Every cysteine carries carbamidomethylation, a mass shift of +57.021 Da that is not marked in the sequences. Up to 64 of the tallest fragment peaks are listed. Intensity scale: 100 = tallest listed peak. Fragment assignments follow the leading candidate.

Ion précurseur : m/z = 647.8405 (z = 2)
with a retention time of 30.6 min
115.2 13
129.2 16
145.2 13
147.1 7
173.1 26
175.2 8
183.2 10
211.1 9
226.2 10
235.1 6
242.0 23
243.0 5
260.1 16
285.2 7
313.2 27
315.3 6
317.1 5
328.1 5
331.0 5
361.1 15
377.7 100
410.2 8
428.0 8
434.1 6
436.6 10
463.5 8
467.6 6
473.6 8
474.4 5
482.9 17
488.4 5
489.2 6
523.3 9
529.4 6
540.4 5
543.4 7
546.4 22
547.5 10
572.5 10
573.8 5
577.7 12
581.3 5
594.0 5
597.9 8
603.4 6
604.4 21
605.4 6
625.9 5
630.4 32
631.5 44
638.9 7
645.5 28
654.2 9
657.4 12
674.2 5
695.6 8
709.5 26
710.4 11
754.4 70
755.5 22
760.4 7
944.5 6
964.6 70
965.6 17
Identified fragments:
- 145.2: a2
- 173.1: b2
- 175.2: y1
- 242.0: b3-18
- 260.1: b3
- 313.2: b4-18
- 317.1: y3
- 331.0: b4
- 377.7: y7^2
- 410.2: b5-18
- 482.9: y9^2
- 523.3: b6-18
- 543.4: y5-17
- 638.9: p-18^2
- 657.4: y6
- 754.4: y7
- 755.5: y7 isotope
- 964.6: y9
- 965.6: y9 isotope
Best hit: TASAPLPPQDAAR 99%
Bonds covered: 7 of 12
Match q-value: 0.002
Observed mass: 1293.666 Da

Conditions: Organism: Methylorubrum extorquens PA1. Sample details: strain: PA1; material: bacterial cells. Cleaved with trypsin. Mass spectrometer: Orbitrap Fusion. Fragmentation method: HCD. The fragment scans are low resolution (about ±0.5 m/z).